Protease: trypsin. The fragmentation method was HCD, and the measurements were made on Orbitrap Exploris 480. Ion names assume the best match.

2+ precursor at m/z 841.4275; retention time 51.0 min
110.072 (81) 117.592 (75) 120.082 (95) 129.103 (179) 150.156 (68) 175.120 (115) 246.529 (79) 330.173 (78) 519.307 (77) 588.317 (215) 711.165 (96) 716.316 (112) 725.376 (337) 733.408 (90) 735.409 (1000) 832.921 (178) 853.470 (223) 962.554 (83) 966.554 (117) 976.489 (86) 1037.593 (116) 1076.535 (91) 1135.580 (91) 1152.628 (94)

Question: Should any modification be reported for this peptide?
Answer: No.

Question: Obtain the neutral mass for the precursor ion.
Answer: 1680.840 Da. Working: subtract the proton mass 1.00728 from the m/z, then multiply by 2.

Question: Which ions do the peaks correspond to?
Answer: 175.120: y1, 588.317: y5, 725.376: y6, 853.470: y7, 966.554: y8, 1037.593: y9, 1152.628: y10, 716.316: b7, 832.921: parent-NH3^2, 110.072: imm H

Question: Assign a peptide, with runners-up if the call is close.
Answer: TDEALDALKHGEVQR
Chance of being right: 0.90
Also possible: none

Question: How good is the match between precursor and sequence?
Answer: Calculation gives m/z 841.4288, hence an error of -1.6 ppm.

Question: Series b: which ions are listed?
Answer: b7.

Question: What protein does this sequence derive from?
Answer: YfdX protein (C3Y92_06060, A0A4P6HNT1, Solidesulfovibrio carbinolicus), residues 129 to 143.